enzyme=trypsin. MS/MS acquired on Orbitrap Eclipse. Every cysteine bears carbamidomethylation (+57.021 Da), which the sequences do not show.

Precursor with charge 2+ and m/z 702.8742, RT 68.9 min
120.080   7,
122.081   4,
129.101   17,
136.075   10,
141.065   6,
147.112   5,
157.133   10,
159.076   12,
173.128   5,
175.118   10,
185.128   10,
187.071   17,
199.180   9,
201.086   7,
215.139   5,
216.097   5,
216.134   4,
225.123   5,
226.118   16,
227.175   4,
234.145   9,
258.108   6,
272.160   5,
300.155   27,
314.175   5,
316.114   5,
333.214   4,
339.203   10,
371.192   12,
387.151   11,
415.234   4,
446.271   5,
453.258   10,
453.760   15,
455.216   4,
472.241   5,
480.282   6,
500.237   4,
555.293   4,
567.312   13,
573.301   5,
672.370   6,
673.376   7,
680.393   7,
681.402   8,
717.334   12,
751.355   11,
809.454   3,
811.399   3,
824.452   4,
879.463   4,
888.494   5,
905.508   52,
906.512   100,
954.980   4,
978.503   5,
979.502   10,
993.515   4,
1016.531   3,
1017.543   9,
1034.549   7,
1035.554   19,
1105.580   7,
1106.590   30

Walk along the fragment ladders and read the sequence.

Charge 2+ and m/z 702.8742 put the neutral mass of the precursor at 1403.734 Da.

Beginning at water plus a proton (19.018), read the y ions from the C-terminus:
y1 147.112: +128.094 = K
y2 234.145: +87.033 = S
y3 333.214: +99.069 = V
y4 480.282: +147.068 = F
y5 567.312: +87.030 = S
y6 680.393: +113.081 = L/I
y8 905.508: +225.115 = maybe P + Q; order not shown
y9 1034.549: +129.041 = E
y10 1105.580: +71.031 = A
Final y -> MH+: 299.16 = maybe L/I + W; order not shown

b ions: N-terminus first, starting mass one proton (1.007):
b 187.071: +186.064 = maybe W, or A + D, or E + G; order not shown
b 300.155: +113.084 = L/I
b 371.192: +71.037 = A
b 500.237: +129.045 = E

Putting the steps together: {186.064}LAE{225.115}LSFVSK. This is not a full sequence. Mass does not tell L from I, so L stands for either.

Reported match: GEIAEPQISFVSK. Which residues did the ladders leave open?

Gap 186.064 -> GE (186.064)
Gap 225.115 -> PQ (225.111)
Peptide mass: 1403.730 Da (calculated).

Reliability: near certain, 99%
Explained peaks:
905.508: y8
300.155: b3
187.071: b2
129.101: y1-18
567.312: y5
371.192: b4
159.076: a2
453.258: y8^2+
339.203: int(PQI)
234.145: y2
1034.549: y9
680.393: y6
1105.580: y10
120.080: immonium F
480.282: y4
672.370: int(PQISFV)
147.112: y1
573.301: int(PQISF)
472.241: a5
272.160: a3
500.237: b5
216.134: y2-18
333.214: y3
1016.531: y9-18